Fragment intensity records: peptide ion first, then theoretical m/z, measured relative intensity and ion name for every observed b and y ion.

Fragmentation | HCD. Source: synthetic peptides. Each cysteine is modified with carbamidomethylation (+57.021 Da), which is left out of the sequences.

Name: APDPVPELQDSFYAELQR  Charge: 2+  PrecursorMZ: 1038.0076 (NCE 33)
169.097/140 [b2]
175.119/80 [y1]
284.124/480 [b3]
303.178/60 [y2]
381.177/340 [b4]
416.262/160 [y3]
480.245/569 [b5]
545.304/100 [y4]
577.298/20 [b6]
616.341/130 [y5]
685.341/10 [y11(2+)]
706.341/40 [b7]
779.405/160 [y6]
798.389/689 [y13(2+)]
819.425/30 [b8]
847.923/40 [y14(2+)]
896.449/80 [y15(2+)]
926.473/110 [y7]
953.963/10 [y16(2+)]
1002.489/40 [y17(2+)]
1013.505/420 [y8]
1062.510/10 [b10]
1128.532/270 [y9]
1256.591/290 [y10]
1369.675/220 [y11]
1498.717/70 [y12]
1595.770/999 [y13]
1694.838/20 [y14]
1791.891/40 [y15]
1906.918/10 [y16]

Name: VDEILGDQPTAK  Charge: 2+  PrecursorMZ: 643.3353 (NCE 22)
147.113/20 [y1]
215.103/140 [b2]
218.150/20 [y2]
344.145/420 [b3]
415.224/30 [y8(2+)]
416.250/150 [y4]
457.229/390 [b4]
471.766/20 [y9(2+)]
536.288/80 [y10(2+)]
544.309/80 [y5]
570.313/240 [b5]
593.801/20 [y11(2+)]
627.335/30 [b6]
659.336/110 [y6]
716.357/999 [y7]
742.362/20 [b7]
829.441/729 [y8]
870.420/50 [b8]
942.525/130 [y9]
1071.568/70 [y10]
1139.558/10 [b11]
1186.595/40 [y11]

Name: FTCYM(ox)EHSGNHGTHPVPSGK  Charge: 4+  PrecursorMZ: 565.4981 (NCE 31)
147.113/170 [y1]
204.134/120 [y2]
249.123/230 [b2]
291.166/80 [y3]
292.674/60 [y6(2+)]
361.203/100 [y7(2+)]
388.219/869 [y4]
409.154/30 [b3]
440.238/80 [y9(2+)]
471.232/30 [y14(3+)]
508.767/100 [y10(2+)]
563.258/70 [y16(3+)]
565.789/999 [y11(2+)]
584.340/420 [y6]
594.299/80 [y12(2+)]
617.613/390 [y17(3+)]
637.815/180 [y13(2+)]
670.956/839 [y18(3+)]
704.639/380 [y19(3+)]
706.345/160 [y14(2+)]
721.399/80 [y7]
770.866/80 [y15(2+)]
838.322/30 [b14(2+)]
844.384/140 [y16(2+)]
879.468/70 [y9]
925.916/90 [y17(2+)]

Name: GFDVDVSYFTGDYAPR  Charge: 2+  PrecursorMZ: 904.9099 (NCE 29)
175.119/20 [y1]
205.097/120 [b2]
272.172/150 [y2]
320.124/519 [b3]
343.209/90 [y3]
419.193/110 [b4]
506.272/230 [y4]
534.219/190 [b5]
621.299/40 [y5]
633.288/100 [b6]
678.321/200 [y6]
720.320/30 [b7]
779.368/290 [y7]
883.383/10 [b8]
926.437/490 [y8]
1089.500/410 [y9]
1176.532/999 [y10]
1275.600/270 [y11]
1390.627/400 [y12]
1489.696/40 [y13]
1604.723/20 [y14]

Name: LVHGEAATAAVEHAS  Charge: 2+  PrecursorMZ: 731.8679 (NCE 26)
213.160/20 [b2]
314.146/120 [y3]
350.219/240 [b3]
407.240/40 [b4]
443.188/70 [y4]
461.243/10 [b10(2+)]
510.777/10 [b11(2+)]
536.283/60 [b5]
542.257/30 [y5]
607.320/60 [b6]
613.294/30 [y6]
625.792/999 [y13(2+)]
643.828/270 [b13(2+)]
675.326/70 [y14(2+)]
678.357/50 [b7]
679.347/340 [b14(2+)]
684.331/30 [y7]
779.405/20 [b8]
785.379/50 [y8]
850.442/30 [b9]
856.416/50 [y9]
921.479/40 [b10]
927.453/60 [y10]
1020.547/50 [b11]
1056.496/30 [y11]
1113.517/160 [y12]
1149.590/80 [b12]
1250.576/30 [y13]

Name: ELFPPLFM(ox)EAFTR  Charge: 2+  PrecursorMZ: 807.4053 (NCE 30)
175.119/20 [y1]
243.134/130 [b2]
390.202/10 [b3]
494.272/20 [y4]
564.281/140 [y9(2+)]
612.808/999 [y10(2+)]
623.315/20 [y5]
686.342/20 [y11(2+)]
770.350/20 [y6]
917.419/50 [y7]
1030.503/30 [y8]
1127.555/140 [y9]
1224.608/170 [y10]
1371.677/10 [y11]